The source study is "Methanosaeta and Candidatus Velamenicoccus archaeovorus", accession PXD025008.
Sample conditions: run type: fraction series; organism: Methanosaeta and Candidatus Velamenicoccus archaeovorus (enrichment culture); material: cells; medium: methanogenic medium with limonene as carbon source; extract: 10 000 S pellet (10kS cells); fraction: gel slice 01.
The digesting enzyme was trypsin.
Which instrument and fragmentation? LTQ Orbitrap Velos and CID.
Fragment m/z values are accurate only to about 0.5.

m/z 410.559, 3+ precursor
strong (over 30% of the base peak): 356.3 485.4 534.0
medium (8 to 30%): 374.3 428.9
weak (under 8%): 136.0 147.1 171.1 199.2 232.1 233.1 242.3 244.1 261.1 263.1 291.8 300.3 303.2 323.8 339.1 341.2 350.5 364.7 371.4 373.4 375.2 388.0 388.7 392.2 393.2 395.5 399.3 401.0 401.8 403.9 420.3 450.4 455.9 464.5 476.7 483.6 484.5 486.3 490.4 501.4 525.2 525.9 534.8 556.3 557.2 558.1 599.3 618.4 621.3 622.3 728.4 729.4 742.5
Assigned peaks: 303.2 -> y3 +AGR | 599.3 -> y6 +PQA | 300.3 -> y6++ | 485.4 -> y9++ +LKE | 534.0 -> y10++ +P | 261.1 -> b2 +YP | 464.5 -> b8++ | 233.1 -> a2 | 374.3 -> y4 or b3 | 428.9 -> y8++ or b7++
Assignment: YPLKEPQAAGR
Posterior probability: 99%
Modifications: none; Monoisotopic mass: 1228.6564 Da; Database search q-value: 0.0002; Residues whose order the peaks leave open: L3-E5, P6-A8, A9-R11